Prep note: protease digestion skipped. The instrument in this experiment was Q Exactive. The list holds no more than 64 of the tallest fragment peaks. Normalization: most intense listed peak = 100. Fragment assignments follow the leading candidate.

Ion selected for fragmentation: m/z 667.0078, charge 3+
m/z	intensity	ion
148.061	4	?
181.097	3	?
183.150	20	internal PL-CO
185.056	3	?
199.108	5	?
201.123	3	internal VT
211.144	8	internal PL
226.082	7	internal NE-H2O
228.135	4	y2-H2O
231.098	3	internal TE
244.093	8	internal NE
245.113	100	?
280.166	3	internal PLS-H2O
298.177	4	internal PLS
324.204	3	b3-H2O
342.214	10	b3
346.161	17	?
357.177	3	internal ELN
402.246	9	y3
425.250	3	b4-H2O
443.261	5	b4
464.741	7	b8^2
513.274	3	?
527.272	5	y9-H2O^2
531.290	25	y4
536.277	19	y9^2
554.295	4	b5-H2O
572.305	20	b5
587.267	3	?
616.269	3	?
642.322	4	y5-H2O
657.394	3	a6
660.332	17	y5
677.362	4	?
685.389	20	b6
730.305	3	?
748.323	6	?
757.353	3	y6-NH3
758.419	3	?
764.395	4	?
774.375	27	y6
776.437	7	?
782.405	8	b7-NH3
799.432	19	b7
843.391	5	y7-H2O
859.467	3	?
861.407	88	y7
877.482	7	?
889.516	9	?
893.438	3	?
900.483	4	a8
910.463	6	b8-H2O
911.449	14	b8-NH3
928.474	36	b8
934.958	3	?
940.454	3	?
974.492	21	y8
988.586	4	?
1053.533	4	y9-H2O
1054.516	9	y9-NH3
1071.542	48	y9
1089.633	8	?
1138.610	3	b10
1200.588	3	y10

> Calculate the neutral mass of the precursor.
The calculation (m/z − 1.00728) × 3 returns 1998.002 Da.

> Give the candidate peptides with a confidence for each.
1) KNVTELNEPLSNEERNL [very high]

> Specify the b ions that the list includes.
b3, b4, b5, b6, b7, b8 and b10.

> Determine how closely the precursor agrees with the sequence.
The mass error is -0.1 ppm, as the calculated m/z is 667.0079.

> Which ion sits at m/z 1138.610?
That's b10 at m/z 1138.610, in other words the first 10 residues (KNVTELNEPL), charge 1+.